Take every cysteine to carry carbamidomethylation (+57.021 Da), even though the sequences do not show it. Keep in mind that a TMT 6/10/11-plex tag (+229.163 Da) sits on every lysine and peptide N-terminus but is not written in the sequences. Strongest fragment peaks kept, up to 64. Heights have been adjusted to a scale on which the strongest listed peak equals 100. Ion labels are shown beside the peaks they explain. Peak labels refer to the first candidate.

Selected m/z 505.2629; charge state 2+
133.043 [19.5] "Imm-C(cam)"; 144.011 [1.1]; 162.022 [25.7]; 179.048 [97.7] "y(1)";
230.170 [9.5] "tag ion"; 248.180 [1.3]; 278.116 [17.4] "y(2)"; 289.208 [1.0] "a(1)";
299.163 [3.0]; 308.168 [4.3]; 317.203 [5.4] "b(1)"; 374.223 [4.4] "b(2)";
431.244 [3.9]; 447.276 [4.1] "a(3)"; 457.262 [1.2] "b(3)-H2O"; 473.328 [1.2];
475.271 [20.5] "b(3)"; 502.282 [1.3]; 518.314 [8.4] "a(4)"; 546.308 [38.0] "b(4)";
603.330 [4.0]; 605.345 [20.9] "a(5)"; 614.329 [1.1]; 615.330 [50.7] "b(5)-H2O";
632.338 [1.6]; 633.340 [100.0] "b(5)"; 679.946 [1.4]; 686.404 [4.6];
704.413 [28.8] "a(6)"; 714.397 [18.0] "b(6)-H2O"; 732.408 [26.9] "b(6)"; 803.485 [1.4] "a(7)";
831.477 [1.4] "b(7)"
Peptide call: SGTASVVC
Est. probability: 0.99
Lower-ranked matches: none in contention
Mods: only the fixed ones; Theoretical neutral mass: 1008.5113 Da; Precursor error: -0.0 ppm; Cleavages seen: 7 of 7; Observed mass: 1008.511 Da; Cleavage: one end was not made by the enzyme; Order not shown by the fragments: none

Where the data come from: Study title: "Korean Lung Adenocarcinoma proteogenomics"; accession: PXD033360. Organism of origin: Homo sapiens. Recorded for this sample: material: lung tissue; clinical group: never-smoker lung adenocarcinoma without EGFR or ALK alteration; extract: tryptic peptides, high-pH reversed-phase fraction, global proteome; fraction: 1. Proteins were proteolysed with trypsin. Mass spectrometer: Q Exactive. Fragmentation method: HCD.